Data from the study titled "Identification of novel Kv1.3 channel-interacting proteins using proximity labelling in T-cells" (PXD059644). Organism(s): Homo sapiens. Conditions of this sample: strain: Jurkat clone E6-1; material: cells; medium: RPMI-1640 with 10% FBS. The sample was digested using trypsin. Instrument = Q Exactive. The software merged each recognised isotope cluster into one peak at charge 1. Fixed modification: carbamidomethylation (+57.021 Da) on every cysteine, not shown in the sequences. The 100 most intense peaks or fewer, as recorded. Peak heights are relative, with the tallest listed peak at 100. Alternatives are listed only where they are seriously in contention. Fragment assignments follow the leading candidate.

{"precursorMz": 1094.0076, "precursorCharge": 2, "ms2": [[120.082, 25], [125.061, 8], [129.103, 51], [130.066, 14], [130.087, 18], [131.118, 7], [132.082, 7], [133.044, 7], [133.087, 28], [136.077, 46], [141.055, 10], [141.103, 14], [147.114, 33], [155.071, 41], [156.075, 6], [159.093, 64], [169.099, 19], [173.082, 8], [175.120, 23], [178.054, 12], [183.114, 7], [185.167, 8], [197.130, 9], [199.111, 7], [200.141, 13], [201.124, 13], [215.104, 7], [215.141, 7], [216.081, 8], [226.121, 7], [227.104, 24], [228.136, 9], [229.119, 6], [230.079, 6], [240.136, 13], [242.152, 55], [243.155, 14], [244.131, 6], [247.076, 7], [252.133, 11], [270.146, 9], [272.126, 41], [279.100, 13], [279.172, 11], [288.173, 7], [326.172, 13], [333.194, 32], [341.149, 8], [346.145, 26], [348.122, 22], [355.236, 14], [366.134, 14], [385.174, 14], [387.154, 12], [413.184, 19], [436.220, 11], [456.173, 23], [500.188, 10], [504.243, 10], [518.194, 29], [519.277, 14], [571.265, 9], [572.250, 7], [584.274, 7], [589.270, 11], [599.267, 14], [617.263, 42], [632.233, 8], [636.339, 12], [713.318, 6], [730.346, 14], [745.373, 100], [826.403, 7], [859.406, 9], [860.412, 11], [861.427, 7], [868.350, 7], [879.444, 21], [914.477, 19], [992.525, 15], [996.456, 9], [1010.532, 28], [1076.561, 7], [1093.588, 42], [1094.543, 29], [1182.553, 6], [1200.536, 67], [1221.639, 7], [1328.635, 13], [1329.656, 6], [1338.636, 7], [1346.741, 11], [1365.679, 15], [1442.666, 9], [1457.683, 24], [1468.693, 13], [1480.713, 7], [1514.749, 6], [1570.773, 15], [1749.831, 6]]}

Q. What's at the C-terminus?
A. K (lysine).

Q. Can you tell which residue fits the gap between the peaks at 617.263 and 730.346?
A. The gap amounts to 113.083; the matching residue is leucine or isoleucine (L/I) at residue mass 113.084.

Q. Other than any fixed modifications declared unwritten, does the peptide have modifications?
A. None to report.

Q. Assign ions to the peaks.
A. 147.114 = y1 +K | 333.194 = y2 +W | 519.277 = y3 +W | 745.373 = y5 +PE | 860.412 = y6 +D | 1200.536 = y9 +PEN | 1328.635 = y10 +K | 1457.683 = y11 +E | 1570.773 = y12 +I | 272.126 = b3 +GDV | 518.194 = b5 +MD | 617.263 = b6 +V | 730.346 = b7 +I | 859.406 = b8 +E | 1442.666 = b13 | 129.103 = y1-H2O | 130.087 = y1-NH3 | 826.403 = y13-H2O^2 | 500.188 = b5-H2O | 713.318 = b13-NH3^2 | 244.131 = a3 | 589.270 = a6 | 341.149 = internal PEN | 346.145 = internal DVM | 413.184 = internal PEW | 456.173 = internal PEND | 599.267 = internal PEWW | 159.093 = immonium W

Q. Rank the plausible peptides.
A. GDVMDVIEKPENDPEWWK
Confidence: secure

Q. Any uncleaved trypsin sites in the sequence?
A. Zero.

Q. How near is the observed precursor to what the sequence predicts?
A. That is an error of +0.7 ppm, since the calculated m/z is 1094.0068.

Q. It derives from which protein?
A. SH2/SH3 adapter protein NCK1 (NCK1, P16333), residues 214 to 231.